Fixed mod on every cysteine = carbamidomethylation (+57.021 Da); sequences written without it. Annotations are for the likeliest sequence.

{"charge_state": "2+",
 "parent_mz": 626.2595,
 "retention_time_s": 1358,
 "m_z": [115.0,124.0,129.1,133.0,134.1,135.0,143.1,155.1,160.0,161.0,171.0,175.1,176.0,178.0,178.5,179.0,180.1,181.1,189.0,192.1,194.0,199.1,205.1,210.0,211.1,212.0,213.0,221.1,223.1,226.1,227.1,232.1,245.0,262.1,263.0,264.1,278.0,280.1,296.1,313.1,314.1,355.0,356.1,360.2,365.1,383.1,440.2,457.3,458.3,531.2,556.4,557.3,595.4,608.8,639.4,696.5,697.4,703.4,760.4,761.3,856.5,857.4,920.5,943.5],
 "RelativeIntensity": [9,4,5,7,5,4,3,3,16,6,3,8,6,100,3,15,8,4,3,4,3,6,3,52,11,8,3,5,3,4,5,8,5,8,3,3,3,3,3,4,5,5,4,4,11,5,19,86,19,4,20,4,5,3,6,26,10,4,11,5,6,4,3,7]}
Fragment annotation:
y1: 175.1
y2: 232.1
y3: 360.2
y4: 457.3
y5: 556.4
y6: 703.4
y7: 760.4
y8: 920.5
b2: 245.0
y4-NH3: 440.2
b2-H2O: 227.1
b3-H2O: 314.1
b5-H2O: 531.2
y4+i: 458.3
y5+i: 557.3
y7+i: 761.3
Peptide call: EDSCGM[+15.9949]VPQGR
Confidence: 0.99
Theoretical neutral mass: 1250.5020 Da
Mass error: +2.0 ppm
Bond coverage: 9 of 10
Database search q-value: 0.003
Neutral mass: 1250.504 Da
Termini: one end was not made by the enzyme
Stretches of unproven order: E1-D2

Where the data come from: The digestion used trypsin. Fragmentation type: HCD. MS2 resolution: low (0.5 m/z tolerance).